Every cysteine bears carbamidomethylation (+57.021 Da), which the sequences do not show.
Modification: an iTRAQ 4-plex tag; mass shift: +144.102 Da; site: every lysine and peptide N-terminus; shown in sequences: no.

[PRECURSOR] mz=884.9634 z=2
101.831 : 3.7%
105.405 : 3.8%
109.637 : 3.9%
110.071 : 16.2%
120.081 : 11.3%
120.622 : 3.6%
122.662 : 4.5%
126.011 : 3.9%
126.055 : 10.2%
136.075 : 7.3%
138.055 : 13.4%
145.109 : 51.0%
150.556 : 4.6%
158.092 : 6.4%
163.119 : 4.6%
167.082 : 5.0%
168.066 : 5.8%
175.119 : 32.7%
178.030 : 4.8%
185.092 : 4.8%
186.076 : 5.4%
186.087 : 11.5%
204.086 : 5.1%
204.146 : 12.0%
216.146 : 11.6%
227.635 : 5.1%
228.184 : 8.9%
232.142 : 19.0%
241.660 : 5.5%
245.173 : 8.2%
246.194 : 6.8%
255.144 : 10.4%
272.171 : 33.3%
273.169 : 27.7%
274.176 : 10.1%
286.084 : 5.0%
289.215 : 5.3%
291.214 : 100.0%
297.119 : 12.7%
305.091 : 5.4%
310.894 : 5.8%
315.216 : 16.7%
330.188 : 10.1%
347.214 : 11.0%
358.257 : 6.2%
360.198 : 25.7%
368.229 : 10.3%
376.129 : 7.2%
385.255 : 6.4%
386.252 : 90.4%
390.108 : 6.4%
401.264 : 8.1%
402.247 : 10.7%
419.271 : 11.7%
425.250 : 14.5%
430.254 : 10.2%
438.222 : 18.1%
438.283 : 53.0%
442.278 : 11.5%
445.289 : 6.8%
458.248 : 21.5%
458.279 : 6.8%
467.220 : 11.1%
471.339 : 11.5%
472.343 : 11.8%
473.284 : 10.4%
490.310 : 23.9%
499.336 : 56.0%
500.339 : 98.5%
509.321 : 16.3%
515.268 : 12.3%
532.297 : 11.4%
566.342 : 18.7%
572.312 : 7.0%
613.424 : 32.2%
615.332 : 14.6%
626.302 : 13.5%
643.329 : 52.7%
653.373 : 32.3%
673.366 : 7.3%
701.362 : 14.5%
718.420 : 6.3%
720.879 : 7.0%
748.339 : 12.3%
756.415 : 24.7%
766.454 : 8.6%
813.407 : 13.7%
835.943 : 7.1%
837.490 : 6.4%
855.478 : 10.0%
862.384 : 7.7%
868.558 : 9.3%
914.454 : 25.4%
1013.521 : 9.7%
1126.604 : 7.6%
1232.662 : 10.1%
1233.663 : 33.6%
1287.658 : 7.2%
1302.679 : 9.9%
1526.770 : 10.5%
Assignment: QGQGQLVTCSGAFK
Confidence: 0.99
Next best: -
Modified residues: only the fixed ones
Chemical formula: C70[13C]6H125N21[15N]2O23S
Theoretical neutral mass: 1767.9181 Da
Precursor error: -3.3 ppm
Cleavages seen: 13 of 13
From protein: DNA damage-binding protein 1 (Ddb1, Q3U1J4)
Order not fixed by the main ion series: none
Identified fragments: 291.214 y(1) | 438.283 y(2) | 509.321 y(3) | 566.342 y(4) | 653.373 y(5) | 813.407 y(6) | 914.454 y(7) | 1013.521 y(8) | 1126.604 y(9) | 273.169 b(1) | 330.188 b(2) | 458.248 b(3) | 515.268 b(4) | 643.329 b(5) | 756.415 b(6) | 855.478 b(7) | 626.302 b(5)-NH3 | 245.173 a(1) | 430.254 a(3) | 615.332 a(5) | 305.091 int CSG | 376.129 int CSGA | 120.081 imm. F | 145.109 cleaved tag

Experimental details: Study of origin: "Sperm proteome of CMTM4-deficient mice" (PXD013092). organism=Mus musculus. Recorded for this sample: material: sperm; itraq mix: Cmtm4 knockout and wild type. Protease: trypsin. Which instrument? Q Exactive.